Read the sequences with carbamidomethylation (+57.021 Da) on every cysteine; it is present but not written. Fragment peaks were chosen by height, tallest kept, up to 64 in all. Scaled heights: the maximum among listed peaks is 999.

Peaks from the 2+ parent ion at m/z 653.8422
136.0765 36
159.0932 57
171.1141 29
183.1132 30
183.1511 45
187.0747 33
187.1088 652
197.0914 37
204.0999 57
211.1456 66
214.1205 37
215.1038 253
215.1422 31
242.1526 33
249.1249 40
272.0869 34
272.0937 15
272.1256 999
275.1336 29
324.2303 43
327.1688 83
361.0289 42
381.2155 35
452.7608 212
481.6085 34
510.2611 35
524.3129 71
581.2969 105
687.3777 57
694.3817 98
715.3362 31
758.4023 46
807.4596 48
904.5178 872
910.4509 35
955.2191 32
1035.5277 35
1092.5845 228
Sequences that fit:
  DVGMPLIAEYAK (99%)
Formula: C59H95N13O18S; Theoretical neutral mass: 1305.6639 Da; Share of listed intensity explained: 84%; Bonds covered: 8 of 11; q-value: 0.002; Order taken from the database: D1-V2, Y10-K12
Marked peaks:
imm Y	136.0765
int. PL-CO	183.1511
a2	187.1088
b2-H2O	197.0914
int. PL	211.1456
b2	215.1038
b3	272.1256
int. PLI	324.2303
y3	381.2155
y8++	452.7608
y4	510.2611
int. PLIAE	524.3129
y5	581.2969
int. PLIAEY	687.3777
y6	694.3817
y7	807.4596
y8	904.5178
y10	1092.5845

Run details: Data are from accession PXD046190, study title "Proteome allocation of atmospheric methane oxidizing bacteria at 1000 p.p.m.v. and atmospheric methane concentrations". Species in the dataset: Methylocystis rosea SV97 and Methylocapsa palsarum. The study asks how atmospheric methane-oxidizing bacteria adjust their proteome to grow on air. Filter cultures of three strains (Methylocapsa gorgona MG08, Methylocystis rosea SV97, Methylocapsa palsarum NE2) were grown on air (~1.9 p.p.m.v. CH4) for seven months or on ~1000 p.p.m.v. CH4 in air for two weeks. Their proteomes were compared by label-free LC-MS/MS. Conditions of this sample: strain: MG08; material: cells from filter culture. Peptides were generated by digestion with trypsin. Acquisition details: instrument Orbitrap Exploris 480, fragmentation HCD.